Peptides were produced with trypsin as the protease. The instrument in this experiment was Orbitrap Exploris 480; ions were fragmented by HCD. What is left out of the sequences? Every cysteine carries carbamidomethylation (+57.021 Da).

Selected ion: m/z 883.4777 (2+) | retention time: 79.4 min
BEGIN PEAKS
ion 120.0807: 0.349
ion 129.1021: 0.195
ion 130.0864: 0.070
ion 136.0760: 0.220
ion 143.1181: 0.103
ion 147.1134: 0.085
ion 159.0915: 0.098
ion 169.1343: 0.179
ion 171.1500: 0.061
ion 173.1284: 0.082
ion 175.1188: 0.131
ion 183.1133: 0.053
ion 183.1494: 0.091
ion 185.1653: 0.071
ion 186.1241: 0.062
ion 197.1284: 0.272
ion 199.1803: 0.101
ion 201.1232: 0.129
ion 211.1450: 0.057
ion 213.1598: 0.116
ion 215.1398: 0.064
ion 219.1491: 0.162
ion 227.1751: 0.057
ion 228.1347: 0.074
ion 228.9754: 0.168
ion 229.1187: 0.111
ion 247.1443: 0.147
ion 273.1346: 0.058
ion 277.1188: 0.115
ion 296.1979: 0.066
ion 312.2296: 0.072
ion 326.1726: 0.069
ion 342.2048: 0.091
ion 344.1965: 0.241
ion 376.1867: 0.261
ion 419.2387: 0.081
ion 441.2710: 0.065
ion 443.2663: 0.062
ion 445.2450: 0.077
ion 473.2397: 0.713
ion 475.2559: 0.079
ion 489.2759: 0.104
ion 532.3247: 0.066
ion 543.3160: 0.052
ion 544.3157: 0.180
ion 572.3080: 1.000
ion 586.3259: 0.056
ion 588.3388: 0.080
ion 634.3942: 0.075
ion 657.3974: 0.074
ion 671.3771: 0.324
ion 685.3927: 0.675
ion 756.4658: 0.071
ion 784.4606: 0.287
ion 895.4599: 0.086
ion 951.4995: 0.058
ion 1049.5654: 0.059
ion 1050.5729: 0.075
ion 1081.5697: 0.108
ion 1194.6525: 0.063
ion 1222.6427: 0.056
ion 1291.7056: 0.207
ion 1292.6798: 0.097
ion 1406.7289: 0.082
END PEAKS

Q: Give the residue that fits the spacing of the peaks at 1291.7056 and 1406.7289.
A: Observed 115.0233, residue mass 115.0269, matched to aspartate (D).

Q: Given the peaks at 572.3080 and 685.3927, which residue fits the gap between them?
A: The residue matching the gap of 113.0847 is leucine or isoleucine (L/I), residue mass 113.0841.

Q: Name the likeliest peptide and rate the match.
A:
#1 VFIDPLSVFTDIPFR: secure, 99%

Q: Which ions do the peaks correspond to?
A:
* 175.1188 = y1
* 419.2387 = y3
* 532.3247 = y4
* 895.4599 = y7
* 1081.5697 = y9
* 1194.6525 = y10
* 1291.7056 = y11
* 1406.7289 = y12
* 247.1443 = b2
* 475.2559 = b4
* 572.3080 = b5
* 685.3927 = b6
* 219.1491 = a2
* 544.3157 = a5
* 657.3974 = a6
* 326.1726 = internal-IDP
* 376.1867 = internal-FID
* 473.2397 = internal-FIDP
* 120.0807 = immonium F

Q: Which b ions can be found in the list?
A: b2, b4, b5 and b6.

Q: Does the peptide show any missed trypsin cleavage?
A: None were missed.

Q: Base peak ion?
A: Ion: b5. m/z: 572.3080. Corresponds to the first 5 residues (VFIDP), charge 1+.

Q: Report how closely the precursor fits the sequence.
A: Since the calculated m/z is 883.4798, the error works out to -2.4 ppm.